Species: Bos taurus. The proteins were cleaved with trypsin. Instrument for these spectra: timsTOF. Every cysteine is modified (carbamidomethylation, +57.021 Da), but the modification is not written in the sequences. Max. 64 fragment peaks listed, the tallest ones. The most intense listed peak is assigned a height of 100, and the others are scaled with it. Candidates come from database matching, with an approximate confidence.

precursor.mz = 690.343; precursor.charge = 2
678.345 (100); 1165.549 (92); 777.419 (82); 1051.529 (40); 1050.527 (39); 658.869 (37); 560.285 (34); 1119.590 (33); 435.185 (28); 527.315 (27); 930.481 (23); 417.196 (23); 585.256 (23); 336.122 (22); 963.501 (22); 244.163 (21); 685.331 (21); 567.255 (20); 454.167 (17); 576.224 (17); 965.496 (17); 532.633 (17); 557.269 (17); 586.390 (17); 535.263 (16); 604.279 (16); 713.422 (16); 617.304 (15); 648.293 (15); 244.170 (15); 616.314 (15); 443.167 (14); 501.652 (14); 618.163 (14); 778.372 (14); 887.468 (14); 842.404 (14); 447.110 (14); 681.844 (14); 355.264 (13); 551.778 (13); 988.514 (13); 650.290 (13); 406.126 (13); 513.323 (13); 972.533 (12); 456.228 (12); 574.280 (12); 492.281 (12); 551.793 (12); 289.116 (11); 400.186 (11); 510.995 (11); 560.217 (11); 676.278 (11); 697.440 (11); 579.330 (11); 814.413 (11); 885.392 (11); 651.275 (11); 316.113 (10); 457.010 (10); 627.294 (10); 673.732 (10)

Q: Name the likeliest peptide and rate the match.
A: {"TIDSWVSTM(+15.99)VPK": "confident"}

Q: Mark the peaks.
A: {"678.345": "y6", "1165.549": "y10", "777.419": "y7", "1051.529": "y9 isotope", "1050.527": "y9", "435.185": "VSTM(+15.99) internal", "527.315": "y5-CH4SO", "417.196": "b4", "585.256": "b5-H2O", "336.122": "STM(+15.99) internal", "963.501": "y8", "244.163": "y2", "681.844": "precursor-NH3 2+", "574.280": "y5-NH3"}

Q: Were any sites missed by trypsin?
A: No, none.

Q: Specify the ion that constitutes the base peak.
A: m/z 678.345 corresponds to y6, i.e. the last 6 residues (STMVPK), charge 1+.

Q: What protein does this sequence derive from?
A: Glia-derived nexin (SERPINE2, A0AAA9S3N0), residues 300 to 311 (other genes whose proteins hold it: 1).

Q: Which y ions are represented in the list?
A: y2, y6, y7, y8, y9 and y10.